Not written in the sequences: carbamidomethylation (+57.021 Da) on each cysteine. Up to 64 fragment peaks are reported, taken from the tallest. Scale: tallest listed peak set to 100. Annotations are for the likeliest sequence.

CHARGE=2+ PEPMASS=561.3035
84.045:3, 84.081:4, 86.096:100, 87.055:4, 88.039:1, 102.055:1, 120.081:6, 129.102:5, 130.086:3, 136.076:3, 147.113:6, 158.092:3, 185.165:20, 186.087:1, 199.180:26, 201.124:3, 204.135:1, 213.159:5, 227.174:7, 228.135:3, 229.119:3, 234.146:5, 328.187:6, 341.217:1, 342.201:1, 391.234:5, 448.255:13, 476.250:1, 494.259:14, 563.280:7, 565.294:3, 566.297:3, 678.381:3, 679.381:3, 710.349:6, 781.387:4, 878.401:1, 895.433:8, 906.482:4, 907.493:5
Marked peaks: 147.11 is y1; 391.23 is y3; 448.26 is y4; 563.28 is y5; 710.35 is y6; 781.39 is y7; 895.43 is y8; 227.17 is b2; 341.22 is b3; 129.10 is y1-H2O; 130.09 is y1-NH3; 878.40 is y8-NH3; 199.18 is a2; 158.09 is internal-NA-CO; 186.09 is internal-NA; 228.14 is internal-LN; 84.08 is Imm-K-NH3; 86.10 is Imm-L/I; 87.06 is Imm-N; 120.08 is Imm-F
Assignment: LLNAFN[+0.9840]GPFK
P(correct): 99%
Mods: deamidation on N6
Monoisotopic mass: 1120.5917 Da
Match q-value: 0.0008
Residues whose order the peaks leave open: P8-F9

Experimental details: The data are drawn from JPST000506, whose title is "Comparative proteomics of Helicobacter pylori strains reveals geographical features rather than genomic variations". The sample: organism: Helicobacter pylori. Digestion enzyme: trypsin.